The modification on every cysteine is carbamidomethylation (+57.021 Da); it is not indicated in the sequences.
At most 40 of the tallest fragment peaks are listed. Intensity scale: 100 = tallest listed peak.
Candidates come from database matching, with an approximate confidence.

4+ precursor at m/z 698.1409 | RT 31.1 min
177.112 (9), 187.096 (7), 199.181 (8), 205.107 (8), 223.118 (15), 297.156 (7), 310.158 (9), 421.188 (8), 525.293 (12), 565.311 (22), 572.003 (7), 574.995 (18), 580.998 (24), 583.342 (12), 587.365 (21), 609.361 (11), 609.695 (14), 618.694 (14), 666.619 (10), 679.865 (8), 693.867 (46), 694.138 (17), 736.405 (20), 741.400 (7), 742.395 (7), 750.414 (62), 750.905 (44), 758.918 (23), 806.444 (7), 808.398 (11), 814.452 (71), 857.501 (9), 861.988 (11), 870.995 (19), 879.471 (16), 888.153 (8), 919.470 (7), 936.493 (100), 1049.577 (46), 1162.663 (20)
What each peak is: 199.181 -> a2; 525.293 -> y10^2; 580.998 -> b16^3; 736.405 -> b14^2; 814.452 -> b15^2; 861.988 -> b16-H2O^2; 870.995 -> b16^2; 1049.577 -> y10; 1162.663 -> y11
Likeliest peptide: LLNTKLESVADLSSRIKSNNATVSTK, probability 0.50

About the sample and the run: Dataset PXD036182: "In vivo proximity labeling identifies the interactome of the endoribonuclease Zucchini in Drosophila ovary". Species sampled: Drosophila melanogaster. The sample: material: ovary; extract: streptavidin-enriched biotinylated peptides. For digestion, trypsin was used. Acquisition: HCD on Orbitrap Eclipse.